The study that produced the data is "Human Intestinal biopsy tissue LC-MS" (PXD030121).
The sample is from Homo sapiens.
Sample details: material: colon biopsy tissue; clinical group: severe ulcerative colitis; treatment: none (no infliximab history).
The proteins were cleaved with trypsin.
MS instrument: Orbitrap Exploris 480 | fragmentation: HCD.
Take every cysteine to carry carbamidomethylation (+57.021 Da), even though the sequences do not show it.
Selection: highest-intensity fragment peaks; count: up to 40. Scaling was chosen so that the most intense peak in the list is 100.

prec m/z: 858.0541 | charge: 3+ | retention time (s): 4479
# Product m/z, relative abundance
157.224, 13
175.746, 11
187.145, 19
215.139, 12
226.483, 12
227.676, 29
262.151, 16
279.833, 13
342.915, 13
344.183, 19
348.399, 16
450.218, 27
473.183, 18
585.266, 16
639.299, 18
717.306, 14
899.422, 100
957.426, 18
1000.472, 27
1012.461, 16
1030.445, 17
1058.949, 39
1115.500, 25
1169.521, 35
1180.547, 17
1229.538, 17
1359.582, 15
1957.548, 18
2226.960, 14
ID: EDIDMLQNALAENDTPYYDVSR (strong, 90%)
Elemental formula: C109H166N28O42S; Precursor mass error: -1.2 ppm; Matched intensity: 47%; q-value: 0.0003; Source protein: VIP peptides (VIP, P01282); Neutral mass: 2571.140 Da; Order taken from the database: E1-D4, M5-L6, Q7-A9, L10-E12, P16-Y17, Y18-V20, S21-R22
Explained peaks:
y_2	262.151
y_7 2+	450.218
b_4	473.183
y_5	639.299
b_6	717.306
y_7	899.422
y_8	1000.472
b_9-H2O	1012.461
b_9	1030.445
y_9	1115.500
y_10	1229.538